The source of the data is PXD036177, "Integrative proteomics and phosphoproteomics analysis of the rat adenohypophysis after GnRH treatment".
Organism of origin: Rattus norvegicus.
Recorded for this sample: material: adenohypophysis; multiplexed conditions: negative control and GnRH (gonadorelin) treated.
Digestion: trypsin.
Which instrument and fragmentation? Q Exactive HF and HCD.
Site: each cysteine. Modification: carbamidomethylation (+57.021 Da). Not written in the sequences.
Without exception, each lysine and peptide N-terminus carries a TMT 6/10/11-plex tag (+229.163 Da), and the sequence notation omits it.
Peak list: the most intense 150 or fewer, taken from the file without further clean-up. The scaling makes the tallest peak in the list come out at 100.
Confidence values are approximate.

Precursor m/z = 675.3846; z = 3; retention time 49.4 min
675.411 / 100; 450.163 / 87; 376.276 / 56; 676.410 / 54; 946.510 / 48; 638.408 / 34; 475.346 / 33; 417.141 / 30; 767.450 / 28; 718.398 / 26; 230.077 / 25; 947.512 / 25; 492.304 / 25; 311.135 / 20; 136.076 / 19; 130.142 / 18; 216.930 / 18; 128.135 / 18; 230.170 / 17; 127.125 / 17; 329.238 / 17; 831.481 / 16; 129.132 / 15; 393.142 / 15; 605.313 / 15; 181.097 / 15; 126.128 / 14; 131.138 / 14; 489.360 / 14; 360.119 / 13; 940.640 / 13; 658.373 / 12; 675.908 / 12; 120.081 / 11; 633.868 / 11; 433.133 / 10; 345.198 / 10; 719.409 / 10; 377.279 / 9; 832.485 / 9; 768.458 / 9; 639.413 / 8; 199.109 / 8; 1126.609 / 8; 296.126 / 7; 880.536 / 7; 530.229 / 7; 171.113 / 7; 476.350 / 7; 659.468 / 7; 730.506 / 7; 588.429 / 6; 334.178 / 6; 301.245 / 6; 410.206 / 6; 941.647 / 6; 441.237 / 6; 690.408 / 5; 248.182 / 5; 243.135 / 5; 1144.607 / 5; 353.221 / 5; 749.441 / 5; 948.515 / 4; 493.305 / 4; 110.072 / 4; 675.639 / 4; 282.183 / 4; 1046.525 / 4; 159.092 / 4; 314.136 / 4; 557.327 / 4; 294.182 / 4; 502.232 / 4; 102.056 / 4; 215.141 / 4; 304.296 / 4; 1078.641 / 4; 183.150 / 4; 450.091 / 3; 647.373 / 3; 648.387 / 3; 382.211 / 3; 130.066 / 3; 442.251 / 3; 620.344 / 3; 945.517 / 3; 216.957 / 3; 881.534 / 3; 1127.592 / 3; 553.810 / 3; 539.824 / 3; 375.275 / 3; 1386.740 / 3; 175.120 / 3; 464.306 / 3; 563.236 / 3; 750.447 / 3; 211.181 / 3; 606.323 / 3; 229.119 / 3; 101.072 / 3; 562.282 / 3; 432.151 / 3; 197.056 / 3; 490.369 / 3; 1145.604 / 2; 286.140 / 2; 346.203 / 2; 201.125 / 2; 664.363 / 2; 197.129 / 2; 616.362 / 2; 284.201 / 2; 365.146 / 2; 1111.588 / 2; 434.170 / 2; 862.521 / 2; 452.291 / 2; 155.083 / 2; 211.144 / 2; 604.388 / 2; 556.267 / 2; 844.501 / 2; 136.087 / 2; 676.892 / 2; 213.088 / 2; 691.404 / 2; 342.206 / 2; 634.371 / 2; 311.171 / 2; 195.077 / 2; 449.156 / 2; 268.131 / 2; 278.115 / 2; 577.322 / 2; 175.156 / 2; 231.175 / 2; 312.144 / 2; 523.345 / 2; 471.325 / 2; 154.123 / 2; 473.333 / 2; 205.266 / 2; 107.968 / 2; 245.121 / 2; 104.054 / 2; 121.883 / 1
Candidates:
1) DPYLLDPTLEYVK, confident, 99%
Formula: C90[13C]8H152N16[15N]2O27; Calculated monoisotopic mass: 2023.1283 Da; Explained intensity: 42%; Cleavages seen: 11 of 12; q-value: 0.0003; Neutral mass: 2023.132 Da; Stretches of unproven order: P7-T8
Assignments: y1 (376.276), y2 (475.346), y3 (638.408), y4 (767.450), y5 (880.536), y7 (1078.641), y7^2 (539.824), b1 (345.198), b2 (442.251), b3 (605.313), b4 (718.398), b5 (831.481), b6 (946.510), b8 (1144.607), b10 (1386.740), y4-H2O (749.441), y5-H2O (862.521), b8-H2O (1126.609), a3 (577.322), a4 (690.408), int DPT-H2O (296.126), int DPT (314.136), int LLD (342.206), int PTLE (441.237), imm. E (102.056), imm. Y (136.076), tag ion (230.170), reporter (126.128), reporter (127.125), reporter (128.135), reporter (129.132), reporter (130.142), reporter (131.138), tag ion M+1 (231.175), b1 M+1 (346.203), y1 M+1 (377.279), y2 M+1 (476.350), y3 M+1 (639.413), a4 M+1 (691.404), y4-H2O M+1 (750.447), y4 M+1 (768.458), b5 M+1 (832.485), y5 M+1 (881.534), b6 M+1 (947.512), b6 M+2 (948.515), b8 M+1 (1145.604)